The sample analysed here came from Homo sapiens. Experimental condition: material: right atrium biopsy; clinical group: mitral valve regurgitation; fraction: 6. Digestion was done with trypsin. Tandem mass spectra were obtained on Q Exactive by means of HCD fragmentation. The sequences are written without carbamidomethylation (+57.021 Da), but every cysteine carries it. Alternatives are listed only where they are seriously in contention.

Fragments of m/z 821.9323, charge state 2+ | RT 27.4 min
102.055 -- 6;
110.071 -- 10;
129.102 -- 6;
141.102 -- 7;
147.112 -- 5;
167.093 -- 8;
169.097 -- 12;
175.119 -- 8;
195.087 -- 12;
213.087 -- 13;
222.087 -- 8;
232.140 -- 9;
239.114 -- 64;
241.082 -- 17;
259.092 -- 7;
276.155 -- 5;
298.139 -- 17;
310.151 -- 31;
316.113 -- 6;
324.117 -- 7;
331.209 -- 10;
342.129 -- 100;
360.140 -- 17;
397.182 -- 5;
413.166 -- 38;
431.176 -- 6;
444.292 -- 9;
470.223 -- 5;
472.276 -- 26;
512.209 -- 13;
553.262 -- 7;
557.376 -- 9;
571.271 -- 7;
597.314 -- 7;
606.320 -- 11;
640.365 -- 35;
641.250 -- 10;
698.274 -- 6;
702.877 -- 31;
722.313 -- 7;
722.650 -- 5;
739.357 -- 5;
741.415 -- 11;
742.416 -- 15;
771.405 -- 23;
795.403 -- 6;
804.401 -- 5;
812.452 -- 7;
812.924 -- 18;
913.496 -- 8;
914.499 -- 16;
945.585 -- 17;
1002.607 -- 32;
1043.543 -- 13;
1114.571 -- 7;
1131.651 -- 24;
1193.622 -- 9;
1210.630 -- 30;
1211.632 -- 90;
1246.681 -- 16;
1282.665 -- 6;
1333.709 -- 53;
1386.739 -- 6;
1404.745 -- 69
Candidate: THASDEGPYKLIVGR (confidence 0.99)
Elemental formula: C72H115N21O23 | Intensity explained: 43% | Bonds covered: 12 of 14 | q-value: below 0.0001 | Protein: Titin (TTN, Q8WZ42) | Species: Homo sapiens | Order taken from the database: P8-K10
Interpreted peaks:
y1+: 175.12
y2+: 232.14
y3+: 331.21
y4+: 444.29
y5+: 557.38
y8+: 945.59
y9+: 1002.61
y10+: 1131.65
y11+: 1246.68
y12+: 1333.71
y13+: 1404.75
y13++: 702.88
y14++: 771.41
b2+: 239.11
b3+: 310.15
b4+: 397.18
b5+: 512.21
b6+: 641.25
b7+: 698.27
y13-H2O+: 1386.74
precursor-H2O++: 812.92
imm(E): 102.06
imm(H): 110.07